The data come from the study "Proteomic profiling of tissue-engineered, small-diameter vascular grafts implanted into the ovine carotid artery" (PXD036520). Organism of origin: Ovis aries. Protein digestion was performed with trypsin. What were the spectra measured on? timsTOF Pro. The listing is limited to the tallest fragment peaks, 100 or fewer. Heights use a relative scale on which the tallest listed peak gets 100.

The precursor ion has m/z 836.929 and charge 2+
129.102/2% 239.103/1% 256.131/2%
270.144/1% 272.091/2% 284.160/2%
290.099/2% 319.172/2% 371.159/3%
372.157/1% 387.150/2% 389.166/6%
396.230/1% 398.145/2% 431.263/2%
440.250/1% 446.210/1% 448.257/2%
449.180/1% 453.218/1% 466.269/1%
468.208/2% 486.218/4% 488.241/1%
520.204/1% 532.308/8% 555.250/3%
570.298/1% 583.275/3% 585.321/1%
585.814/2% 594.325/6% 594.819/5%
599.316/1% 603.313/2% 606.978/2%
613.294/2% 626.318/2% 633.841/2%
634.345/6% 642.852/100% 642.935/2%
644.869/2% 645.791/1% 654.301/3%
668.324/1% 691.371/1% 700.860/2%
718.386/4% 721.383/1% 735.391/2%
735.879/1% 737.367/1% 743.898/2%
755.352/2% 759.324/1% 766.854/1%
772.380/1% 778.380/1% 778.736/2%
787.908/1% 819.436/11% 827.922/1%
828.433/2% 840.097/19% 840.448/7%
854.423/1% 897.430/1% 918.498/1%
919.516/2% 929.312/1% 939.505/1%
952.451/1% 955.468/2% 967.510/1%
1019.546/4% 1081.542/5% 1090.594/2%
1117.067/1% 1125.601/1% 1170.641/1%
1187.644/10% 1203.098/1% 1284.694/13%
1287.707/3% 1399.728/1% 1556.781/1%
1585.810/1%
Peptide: VSSDPPATVTWTLNGK (confidence 0.99)
PTMs: none | Elemental formula: C74H117N19O25 | Theoretical neutral mass: 1671.8468 Da | Matched intensity: 67% | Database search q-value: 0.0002 | Order taken from the database: V1-S3, L13-K16
Identified fragments:
642.852,y12++
1284.694,y12
819.436,y7
1187.644,y11
532.308,y5
389.166,b4
634.345,y12-NH3++
594.325,y11++
486.218,b5
718.386,y6
1019.546,y9
654.301,b7
583.275,b6
371.159,b4-H2O
431.263,y4
755.352,b8
387.150,int SSDP
256.131,b3-H2O
633.841,y12-H2O++
468.208,b5-H2O
1090.594,y10
585.814,y11-NH3++
626.318,a7
129.102,y1-H2O
955.468,b10
290.099,int SSD
918.498,y8
854.423,b9
585.321,y11-H2O++
1399.728,y13
270.144,int PAT
466.269,int PPATV
778.380,y15-H2O++
827.922,precursor-H2O++